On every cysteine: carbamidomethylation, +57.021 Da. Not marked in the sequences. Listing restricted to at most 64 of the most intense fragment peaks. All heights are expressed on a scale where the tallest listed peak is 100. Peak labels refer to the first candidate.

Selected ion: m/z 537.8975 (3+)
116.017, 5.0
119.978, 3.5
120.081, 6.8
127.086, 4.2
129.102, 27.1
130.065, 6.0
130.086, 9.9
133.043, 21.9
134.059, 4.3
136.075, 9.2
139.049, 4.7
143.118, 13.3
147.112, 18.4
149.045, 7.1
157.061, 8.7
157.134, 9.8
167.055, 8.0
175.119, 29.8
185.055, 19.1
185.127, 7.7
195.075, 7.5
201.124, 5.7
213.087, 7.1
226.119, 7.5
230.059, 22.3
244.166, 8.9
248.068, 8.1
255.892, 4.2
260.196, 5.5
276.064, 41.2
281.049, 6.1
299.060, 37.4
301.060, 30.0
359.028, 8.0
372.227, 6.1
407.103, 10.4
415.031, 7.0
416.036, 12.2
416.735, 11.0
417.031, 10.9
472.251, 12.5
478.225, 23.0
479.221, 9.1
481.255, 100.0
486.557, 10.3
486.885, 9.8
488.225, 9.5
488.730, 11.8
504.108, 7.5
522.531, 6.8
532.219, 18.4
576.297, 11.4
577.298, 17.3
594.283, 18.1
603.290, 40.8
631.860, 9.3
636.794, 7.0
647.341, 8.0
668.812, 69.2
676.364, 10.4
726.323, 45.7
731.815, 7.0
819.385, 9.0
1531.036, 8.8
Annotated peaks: 175.119 [y1 +R]; 478.225 [y4 +SSE]; 577.298 [y5 +V]; 676.364 [y6 +V]; 416.735 [y7^2+ +R]; 481.255 [y8^2+ +E]; 603.290 [y10^2+ +ED]; 668.812 [y11^2+ +M]; 726.323 [y12^2+ +D]; 276.064 [b2 +CD]; 407.103 [b3 +M]; 472.251 [y8-H2O^2+]; 594.283 [y10-H2O^2+]; 133.043 [a1]; 248.068 [a2]; 532.219 [precursor-NH3^3+]
Possible sequences:
  CDMEDERVVSSER (prob. 0.99)
Elemental formula: C61H102N20O27S2; Precursor mass error: +2.6 ppm; Intensity explained: 50%; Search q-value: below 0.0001; From protein: Ras-related protein Rab-3A (Rab3a, P63011); Taxon: Mus musculus; Measured neutral mass: 1610.671 Da; Order taken from the database: E4-D5, S10-E12

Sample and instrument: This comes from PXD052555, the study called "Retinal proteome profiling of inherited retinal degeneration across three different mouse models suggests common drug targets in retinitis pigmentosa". Sample: Mus musculus. Sample details: material: retina; genotype: wild type; health: healthy; time: postnatal day 38; setting: dark rearing to postnatal day 28, then cyclic light rearing for 9 days; sex: female. Enzymatic digestion was performed using trypsin. Mass spectrometer: Q Exactive. Fragmentation method: HCD.